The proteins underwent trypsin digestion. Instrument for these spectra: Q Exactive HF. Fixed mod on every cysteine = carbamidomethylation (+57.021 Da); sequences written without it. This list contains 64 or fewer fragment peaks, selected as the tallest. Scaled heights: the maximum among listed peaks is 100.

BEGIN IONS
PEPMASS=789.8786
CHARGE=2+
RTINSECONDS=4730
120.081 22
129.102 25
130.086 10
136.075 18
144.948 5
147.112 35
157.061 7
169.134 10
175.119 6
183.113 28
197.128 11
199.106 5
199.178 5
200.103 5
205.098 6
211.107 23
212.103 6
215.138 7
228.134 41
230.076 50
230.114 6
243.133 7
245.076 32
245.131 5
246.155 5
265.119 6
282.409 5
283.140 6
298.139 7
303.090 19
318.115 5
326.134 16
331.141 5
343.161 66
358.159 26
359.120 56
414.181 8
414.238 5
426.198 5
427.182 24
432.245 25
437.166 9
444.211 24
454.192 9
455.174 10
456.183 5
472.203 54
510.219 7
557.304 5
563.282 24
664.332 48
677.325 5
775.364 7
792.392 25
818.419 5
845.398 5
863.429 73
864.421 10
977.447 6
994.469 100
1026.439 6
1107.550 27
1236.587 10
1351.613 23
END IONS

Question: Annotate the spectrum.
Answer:
ion	m/z
y1-H2O	129.10
y1-NH3	130.09
y1	147.11
internal AQ	200.10
b2-NH3	211.11
internal QT-H2O	212.10
internal EI-CO	215.14
b2	228.13
internal ND	230.08
internal QT	230.11
internal EI	243.13
internal DE	245.08
internal IM	245.13
b3-NH3	326.13
internal MAQ	331.14
b3	343.16
internal DEI	358.16
internal NDE	359.12
y4-H2O	414.24
y4	432.25
a4	444.21
b4-H2O	454.19
b4-NH3	455.17
b4	472.20
y5	563.28
y6	664.33
y7-NH3	775.36
y7	792.39
y8	863.43
y9-NH3	977.45
y9	994.47
y10	1107.55
y11	1236.59
y12	1351.61

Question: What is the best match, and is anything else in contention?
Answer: {"INDEIMAQTMEGVK": "high, 99%"}

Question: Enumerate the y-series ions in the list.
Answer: y1, y4, y5, y6, y7, y8, y9, y10, y11 and y12.